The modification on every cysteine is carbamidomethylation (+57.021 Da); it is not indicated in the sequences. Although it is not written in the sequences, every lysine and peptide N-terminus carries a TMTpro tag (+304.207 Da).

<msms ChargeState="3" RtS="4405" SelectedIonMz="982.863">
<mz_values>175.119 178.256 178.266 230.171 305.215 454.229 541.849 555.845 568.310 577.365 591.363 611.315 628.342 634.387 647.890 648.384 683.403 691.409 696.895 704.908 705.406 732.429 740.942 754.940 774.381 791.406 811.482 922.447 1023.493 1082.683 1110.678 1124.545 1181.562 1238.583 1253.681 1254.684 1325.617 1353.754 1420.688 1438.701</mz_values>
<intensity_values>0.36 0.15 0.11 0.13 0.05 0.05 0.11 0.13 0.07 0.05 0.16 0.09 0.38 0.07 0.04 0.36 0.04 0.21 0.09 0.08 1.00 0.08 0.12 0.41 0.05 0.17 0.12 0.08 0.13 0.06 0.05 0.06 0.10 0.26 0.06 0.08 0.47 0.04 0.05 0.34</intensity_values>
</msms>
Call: KD(-h2o)LYANNVLSGGTTMYPGIADR - 85%
Chemical formula: C118[13C]14H210N30[15N]4O39S | Monoisotopic mass: 2945.5566 Da | Bonds covered: 14 of 21 | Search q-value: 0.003 | Measured neutral mass: 2945.567 Da
What each peak is: 175.119 y1 | 628.342 y6 | 791.406 y7 | 922.447 y8 | 1023.493 y9 | 1124.545 y10 | 1181.562 y11 | 1238.583 y12 | 1325.617 y13 | 1438.701 y14 | 1110.678 b4 | 555.845 b4++ | 591.363 b5++ | 648.384 b6++ | 705.406 b7++ | 754.940 b8++ | 811.482 b9++ | 611.315 y6-NH3 | 774.381 y7-NH3 | 1420.688 y14-H2O | 696.895 b7-NH3++ | 1082.683 a4 | 454.229 PGIAD internal | 305.215 intact tag

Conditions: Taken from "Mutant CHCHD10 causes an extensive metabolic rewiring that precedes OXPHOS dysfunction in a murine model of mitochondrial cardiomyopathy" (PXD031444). Origin (species): Mus musculus. Cleaved with trypsin. Which instrument and fragmentation? Orbitrap Fusion Lumos and HCD.